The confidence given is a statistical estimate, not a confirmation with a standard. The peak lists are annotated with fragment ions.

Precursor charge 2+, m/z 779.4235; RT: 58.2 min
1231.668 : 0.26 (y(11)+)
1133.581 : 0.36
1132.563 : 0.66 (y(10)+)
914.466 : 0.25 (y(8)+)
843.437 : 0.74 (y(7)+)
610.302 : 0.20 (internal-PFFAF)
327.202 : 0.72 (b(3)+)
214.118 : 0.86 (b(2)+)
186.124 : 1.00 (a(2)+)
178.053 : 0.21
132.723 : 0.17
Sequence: NVLVFAAPFFAFSK [0.90]
Bond coverage: 5 of 13; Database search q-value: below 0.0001; Protein's organism: Amycolatopsis mediterranei; Order taken from the database: N1-V2, F5-A6, P8-K14

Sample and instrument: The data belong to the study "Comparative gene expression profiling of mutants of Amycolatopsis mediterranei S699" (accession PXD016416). organism=Amycolatopsis mediterranei S699. Cells lysed in SDS/DTT buffer with heat-freeze cycles and bead beating, acetone/TCA precipitation, trypsin digestion (in-solution or in-gel), nanoLC C18 reversed-phase with data-dependent MS/MS on an Orbitrap. Experimental condition: material: cells. Protein cleavage by trypsin. The instrument in this experiment was Q Exactive.